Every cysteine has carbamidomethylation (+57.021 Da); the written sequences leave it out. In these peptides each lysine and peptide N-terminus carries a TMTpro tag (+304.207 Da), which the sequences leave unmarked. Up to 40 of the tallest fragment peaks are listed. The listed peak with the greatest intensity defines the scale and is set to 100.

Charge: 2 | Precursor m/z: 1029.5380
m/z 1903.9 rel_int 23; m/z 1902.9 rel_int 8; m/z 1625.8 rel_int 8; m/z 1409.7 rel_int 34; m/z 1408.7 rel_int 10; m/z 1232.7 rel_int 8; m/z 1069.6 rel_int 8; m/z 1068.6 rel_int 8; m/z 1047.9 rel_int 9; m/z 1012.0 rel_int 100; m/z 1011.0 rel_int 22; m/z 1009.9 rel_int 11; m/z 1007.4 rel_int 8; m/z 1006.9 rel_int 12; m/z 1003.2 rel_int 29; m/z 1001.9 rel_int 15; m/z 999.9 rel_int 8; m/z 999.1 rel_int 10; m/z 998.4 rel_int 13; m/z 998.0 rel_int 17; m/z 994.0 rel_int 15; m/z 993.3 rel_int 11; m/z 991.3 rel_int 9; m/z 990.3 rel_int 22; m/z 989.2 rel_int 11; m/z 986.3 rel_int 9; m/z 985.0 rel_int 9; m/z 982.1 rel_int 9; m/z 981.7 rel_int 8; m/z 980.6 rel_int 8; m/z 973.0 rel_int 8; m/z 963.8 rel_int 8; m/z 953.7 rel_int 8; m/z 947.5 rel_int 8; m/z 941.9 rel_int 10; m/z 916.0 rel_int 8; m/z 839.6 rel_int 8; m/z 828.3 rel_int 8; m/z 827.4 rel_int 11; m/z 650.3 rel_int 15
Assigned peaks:
ion	m/z
b3	650.3
y7	827.4
b7	990.3
b7 M+1	991.3
y9	1068.6
y13	1408.7
Best hit: ESEPGADQLPLIEEAR (confidence 60%); else other (confidence 40%)

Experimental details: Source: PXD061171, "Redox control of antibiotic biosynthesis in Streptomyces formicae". Taxonomy: Streptomyces formicae. Sample details: material: whole-cell biomass; medium: SFM agar; time: 5 days growth. Digestion was done with trypsin. Acquisition details: instrument Orbitrap Eclipse, fragmentation CID. Low-resolution MS/MS; allow 0.5 m/z on fragment masses.